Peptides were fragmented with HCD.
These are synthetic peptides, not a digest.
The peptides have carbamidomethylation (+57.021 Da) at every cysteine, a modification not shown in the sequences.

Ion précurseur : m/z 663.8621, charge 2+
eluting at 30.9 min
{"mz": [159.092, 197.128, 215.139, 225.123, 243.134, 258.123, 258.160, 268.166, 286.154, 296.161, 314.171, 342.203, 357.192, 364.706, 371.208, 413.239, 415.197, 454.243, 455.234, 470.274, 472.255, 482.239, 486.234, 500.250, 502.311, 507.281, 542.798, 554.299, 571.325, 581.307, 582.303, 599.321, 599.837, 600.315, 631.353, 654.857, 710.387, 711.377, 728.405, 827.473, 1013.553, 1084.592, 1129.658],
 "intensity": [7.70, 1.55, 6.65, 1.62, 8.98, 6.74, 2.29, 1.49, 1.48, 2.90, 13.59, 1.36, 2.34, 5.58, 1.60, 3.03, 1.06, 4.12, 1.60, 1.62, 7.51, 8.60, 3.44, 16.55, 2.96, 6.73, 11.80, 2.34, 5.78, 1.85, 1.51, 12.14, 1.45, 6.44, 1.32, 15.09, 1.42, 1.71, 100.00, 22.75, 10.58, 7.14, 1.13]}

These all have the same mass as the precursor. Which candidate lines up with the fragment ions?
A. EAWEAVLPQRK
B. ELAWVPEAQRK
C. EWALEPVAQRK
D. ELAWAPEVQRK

ELAWVPEAQRK, listed as B.

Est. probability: 0.99
Labelled peaks:
ion	m/z
W immonium	159.092
internal VP	197.128
a_2+	215.139
b_2-H2O+	225.123
b_2+	243.134
internal AW	258.123
internal WV-CO	258.160
internal WV	286.154
b_3-H2O+	296.161
b_3+	314.171
internal AWV	357.192
y_6++	364.706
internal LAW	371.208
internal AWVP	454.243
internal LAWV	470.274
a_4+	472.255
b_4-H2O+	482.239
b_4+	500.250
y_4+	502.311
y_8++	507.281
y_9++	542.798
a_5+	571.325
b_5-H2O+	581.307
internal PEAQR	582.303
b_5+	599.321
y_5+	631.353
parent-H2O++	654.857
y_6-NH3+	711.377
y_6+	728.405
y_7+	827.473
y_8+	1013.553
y_9+	1084.592